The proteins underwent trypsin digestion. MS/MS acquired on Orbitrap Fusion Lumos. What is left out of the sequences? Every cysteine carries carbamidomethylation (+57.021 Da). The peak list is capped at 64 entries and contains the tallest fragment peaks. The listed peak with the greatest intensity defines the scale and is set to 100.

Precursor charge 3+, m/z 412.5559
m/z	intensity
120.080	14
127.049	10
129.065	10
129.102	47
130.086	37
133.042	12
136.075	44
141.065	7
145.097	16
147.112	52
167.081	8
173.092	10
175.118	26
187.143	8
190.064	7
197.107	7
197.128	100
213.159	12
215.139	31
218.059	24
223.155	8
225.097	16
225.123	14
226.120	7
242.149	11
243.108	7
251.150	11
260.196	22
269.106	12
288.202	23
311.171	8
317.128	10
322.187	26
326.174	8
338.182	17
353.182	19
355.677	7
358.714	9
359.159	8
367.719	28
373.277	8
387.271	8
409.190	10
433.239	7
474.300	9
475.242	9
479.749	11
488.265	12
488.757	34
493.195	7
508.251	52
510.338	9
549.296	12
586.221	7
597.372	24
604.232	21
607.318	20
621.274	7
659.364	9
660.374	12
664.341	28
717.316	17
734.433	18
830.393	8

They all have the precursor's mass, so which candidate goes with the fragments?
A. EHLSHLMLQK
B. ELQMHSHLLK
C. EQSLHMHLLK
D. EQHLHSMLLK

B, peptide ELQMHSHLLK. Matched b and y ions per candidate: 1 for A, 9 for B, 5 for C and 5 for D.

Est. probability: 0.99
Fragment annotation: 129.10 (y1-H2O), 130.09 (y1-NH3), 147.11 (y1), 187.14 (y3²⁺), 215.14 (a2), 225.12 (b2-H2O), 260.20 (y2), 338.18 (internal SHL), 353.18 (b3-H2O), 358.71 (y6-H2O²⁺), 367.72 (y6²⁺), 373.28 (y3), 433.24 (y7²⁺), 475.24 (internal HSHL), 488.27 (y8-H2O²⁺), 488.76 (y8-NH3²⁺), 493.20 (internal MHSH), 510.34 (y4), 597.37 (y5), 621.27 (b5-H2O), 734.43 (y6)